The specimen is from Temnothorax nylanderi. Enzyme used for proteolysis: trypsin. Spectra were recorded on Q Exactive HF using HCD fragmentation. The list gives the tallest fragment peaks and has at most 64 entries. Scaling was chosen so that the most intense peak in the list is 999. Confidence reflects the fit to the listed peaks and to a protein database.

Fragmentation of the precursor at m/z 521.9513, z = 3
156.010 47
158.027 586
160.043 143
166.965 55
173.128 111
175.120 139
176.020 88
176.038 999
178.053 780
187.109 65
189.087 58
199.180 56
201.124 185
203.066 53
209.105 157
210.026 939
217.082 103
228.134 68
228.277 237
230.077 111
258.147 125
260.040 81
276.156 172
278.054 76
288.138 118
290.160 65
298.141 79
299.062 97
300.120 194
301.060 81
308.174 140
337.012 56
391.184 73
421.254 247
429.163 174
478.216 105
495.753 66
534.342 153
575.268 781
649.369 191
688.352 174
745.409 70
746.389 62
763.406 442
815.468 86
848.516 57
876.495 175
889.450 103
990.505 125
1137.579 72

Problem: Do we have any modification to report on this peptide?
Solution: Nope.

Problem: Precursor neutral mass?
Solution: Computed: 1562.832 Da. Method: (m/z − 1.00728) × 3.

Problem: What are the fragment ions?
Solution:
b2	209.105
y2-H2O	258.147
y2	276.156
y5^2+	288.138
b3-H2O	290.160
PSD internal	300.120
b3	308.174
y3	391.184
b4	421.254
PSDE internal	429.163
y4	478.216
b5	534.342
y5	575.268
b6	649.369
y6	688.352
b7-H2O	745.409
b7-NH3	746.389
b7	763.406
b8	876.495

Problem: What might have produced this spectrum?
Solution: HAVLLDNLLPSDEK
Confidence: 0.99